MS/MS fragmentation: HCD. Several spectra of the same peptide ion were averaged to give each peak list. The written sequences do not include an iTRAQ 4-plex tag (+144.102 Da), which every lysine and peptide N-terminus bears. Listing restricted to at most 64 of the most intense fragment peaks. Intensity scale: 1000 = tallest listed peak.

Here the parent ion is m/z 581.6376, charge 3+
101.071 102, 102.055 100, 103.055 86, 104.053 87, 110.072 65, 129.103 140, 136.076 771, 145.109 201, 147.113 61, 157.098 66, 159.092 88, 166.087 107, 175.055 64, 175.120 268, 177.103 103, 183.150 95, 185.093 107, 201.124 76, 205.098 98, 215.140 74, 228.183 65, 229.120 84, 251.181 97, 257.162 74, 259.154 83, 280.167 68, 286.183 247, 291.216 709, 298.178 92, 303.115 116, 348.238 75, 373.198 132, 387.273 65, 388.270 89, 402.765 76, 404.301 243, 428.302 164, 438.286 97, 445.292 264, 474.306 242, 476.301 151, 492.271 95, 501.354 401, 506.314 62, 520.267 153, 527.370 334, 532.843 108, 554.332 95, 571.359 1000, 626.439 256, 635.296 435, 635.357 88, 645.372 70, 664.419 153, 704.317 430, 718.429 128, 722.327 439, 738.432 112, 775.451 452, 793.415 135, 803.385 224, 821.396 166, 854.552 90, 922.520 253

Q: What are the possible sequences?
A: NNFDSVFGFPSIVR
Confidence: confident
Lower-ranked matches: nothing close

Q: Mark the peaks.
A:
175.120 → y1
387.273 → y3
474.306 → y4
571.359 → y5
286.183 → y5²⁺
718.429 → y6
775.451 → y7
922.520 → y8
259.154 → b1
373.198 → b2
520.267 → b3
635.296 → b4
722.327 → b5
821.396 → b6
257.162 → y2-NH3
554.332 → y5-NH3
704.317 → b5-H2O
803.385 → b6-H2O
492.271 → a3
157.098 → internal-PS-CO
177.103 → internal-FG-CO
185.093 → internal-PS
201.124 → internal-SI
205.098 → internal-FG
280.167 → internal-PSI-H2O
298.178 → internal-PSI
145.109 → whole tag

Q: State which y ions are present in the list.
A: y1, y3, y4, y5, y6, y7 and y8.